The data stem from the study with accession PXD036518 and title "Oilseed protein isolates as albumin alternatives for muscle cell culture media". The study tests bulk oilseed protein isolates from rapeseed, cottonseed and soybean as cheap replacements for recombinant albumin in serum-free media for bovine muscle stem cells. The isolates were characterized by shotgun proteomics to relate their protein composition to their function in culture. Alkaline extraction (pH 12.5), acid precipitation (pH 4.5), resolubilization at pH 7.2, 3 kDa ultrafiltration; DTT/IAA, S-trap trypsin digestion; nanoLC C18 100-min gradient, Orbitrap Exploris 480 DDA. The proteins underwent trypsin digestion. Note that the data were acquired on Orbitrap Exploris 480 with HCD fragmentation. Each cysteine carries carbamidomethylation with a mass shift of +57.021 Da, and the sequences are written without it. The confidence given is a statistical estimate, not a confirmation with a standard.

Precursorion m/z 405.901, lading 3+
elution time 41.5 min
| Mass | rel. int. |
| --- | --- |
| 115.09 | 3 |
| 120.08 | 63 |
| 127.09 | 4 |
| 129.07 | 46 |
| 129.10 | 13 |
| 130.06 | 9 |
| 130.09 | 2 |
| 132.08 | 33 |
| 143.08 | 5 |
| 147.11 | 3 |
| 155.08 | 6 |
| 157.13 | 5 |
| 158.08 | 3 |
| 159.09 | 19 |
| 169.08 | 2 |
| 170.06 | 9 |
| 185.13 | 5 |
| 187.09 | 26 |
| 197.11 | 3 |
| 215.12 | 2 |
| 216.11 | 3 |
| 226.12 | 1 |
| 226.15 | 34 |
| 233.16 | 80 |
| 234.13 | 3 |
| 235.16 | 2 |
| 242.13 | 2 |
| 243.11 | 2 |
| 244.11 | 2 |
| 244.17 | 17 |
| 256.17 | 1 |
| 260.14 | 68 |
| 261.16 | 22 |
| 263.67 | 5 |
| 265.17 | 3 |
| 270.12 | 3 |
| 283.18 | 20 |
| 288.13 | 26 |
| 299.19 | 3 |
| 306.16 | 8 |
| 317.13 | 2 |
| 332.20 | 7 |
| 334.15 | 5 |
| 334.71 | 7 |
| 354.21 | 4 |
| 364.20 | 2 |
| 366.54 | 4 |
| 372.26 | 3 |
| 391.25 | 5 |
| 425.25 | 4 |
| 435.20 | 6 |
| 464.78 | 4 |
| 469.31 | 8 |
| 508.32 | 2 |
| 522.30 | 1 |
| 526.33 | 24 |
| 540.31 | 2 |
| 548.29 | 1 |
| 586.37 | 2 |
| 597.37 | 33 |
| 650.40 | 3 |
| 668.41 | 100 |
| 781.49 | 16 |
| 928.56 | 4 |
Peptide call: TWFIAAGPKPK
Assignment confidence: 99%
Modified residues: none
Elemental formula: C60H90N14O13
Intensity explained: 85%
Bond coverage: 9 of 10
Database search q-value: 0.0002
Residues whose order the peaks leave open: T1-W2
Fragment ions: 115.09 is internal AA-28 | 120.08 is immonium F | 127.09 is internal GP-28 | 129.07 is internal AG | 129.10 is y1-18 | 130.09 is y1-17 | 143.08 is internal AA | 147.11 is y1 | 155.08 is internal GP | 157.13 is internal IA-28 | 159.09 is immonium W | 185.13 is internal IA | 226.12 is internal AGP | 226.15 is y2-18 | 233.16 is internal FI-28 | 235.16 is y4^2 | 244.17 is y2 | 256.17 is internal IAA | 260.14 is a2 | 261.16 is internal FI | 263.67 is y5^2 | 270.12 is b2-18 | 283.18 is internal GPK | 288.13 is b2 | 299.19 is y6^2 | 306.16 is internal WF-28 | 332.20 is internal FIA | 334.15 is internal WF | 334.71 is y7^2 | 354.21 is internal AGPK | 372.26 is y3 | 391.25 is y8^2 | 435.20 is b3 | 464.78 is y9^2 | 469.31 is y4 | 526.33 is y5 | 548.29 is b4 | 597.37 is y6 | 668.41 is y7 | 781.49 is y8 | 928.56 is y9